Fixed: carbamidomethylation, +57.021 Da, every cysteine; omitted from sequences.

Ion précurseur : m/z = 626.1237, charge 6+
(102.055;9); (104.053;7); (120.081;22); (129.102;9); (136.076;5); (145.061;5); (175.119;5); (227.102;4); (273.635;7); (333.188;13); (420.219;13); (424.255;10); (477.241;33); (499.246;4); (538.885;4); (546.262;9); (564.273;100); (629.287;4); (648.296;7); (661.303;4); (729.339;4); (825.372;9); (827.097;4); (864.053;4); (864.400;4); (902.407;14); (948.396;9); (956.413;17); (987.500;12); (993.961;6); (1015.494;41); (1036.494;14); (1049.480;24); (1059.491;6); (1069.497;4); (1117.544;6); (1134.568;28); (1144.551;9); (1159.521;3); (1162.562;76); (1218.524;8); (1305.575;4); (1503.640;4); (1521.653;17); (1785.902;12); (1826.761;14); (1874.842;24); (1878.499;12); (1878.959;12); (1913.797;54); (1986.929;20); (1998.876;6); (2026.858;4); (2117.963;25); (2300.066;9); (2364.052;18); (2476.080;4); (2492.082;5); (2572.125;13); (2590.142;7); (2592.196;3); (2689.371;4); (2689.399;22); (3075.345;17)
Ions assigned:
y1 175.119
y3 333.188
y4 420.219
y5 477.241
y6 564.273
y12 1305.575
y14 1521.653
y21 2364.052
y23 2590.142
y23+++ 864.053
b7 902.407
b8 1015.494
b9 1162.562
b16 1986.929
b16++ 993.961
b17 2117.963
b17++ 1059.491
b25 3075.345
y6-H2O 546.262
y6-H2O++ 273.635
y11-H2O 1159.521
y14-H2O 1503.640
y22-NH3 2476.080
y23-H2O 2572.125
b8-H2O++ 499.246
b9-H2O 1144.551
b12-H2O++ 729.339
b19-H2O 2300.066
a8 987.500
a9 1134.568
int. SG 145.061
int. PE 227.102
imm. E 102.055
imm. M 104.053
imm. F 120.081
Leading candidate: KEKEEEELFPESERPEMLSEQEHM[+15.9949]SISGSSAR - 0.90
Modifications: oxidation on M24 | Molecular formula: C155H247N43O61S2 | Error: -0.1 ppm | Intensity explained: 65% | Backbone bonds with an ion: 14 of 31 | Protein: Poly(U)-binding-splicing factor PUF60 (PUF60, Q9UHX1) | Protein positions: 417-448 | Organism: Homo sapiens | Neutral mass: 3750.699 Da

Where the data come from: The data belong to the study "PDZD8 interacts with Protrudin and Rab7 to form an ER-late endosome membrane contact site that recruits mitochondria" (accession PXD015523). Species sampled: Homo sapiens. Conditions of this sample: strain: HCT116; material: cells; treatment: DSP crosslinking; extract: immunoprecipitation, on-bead tryptic digest. The protease used was trypsin. Instrument for these spectra: Q Exactive Plus. Where isotope peaks gave a fragment's charge, it was converted to its singly charged m/z.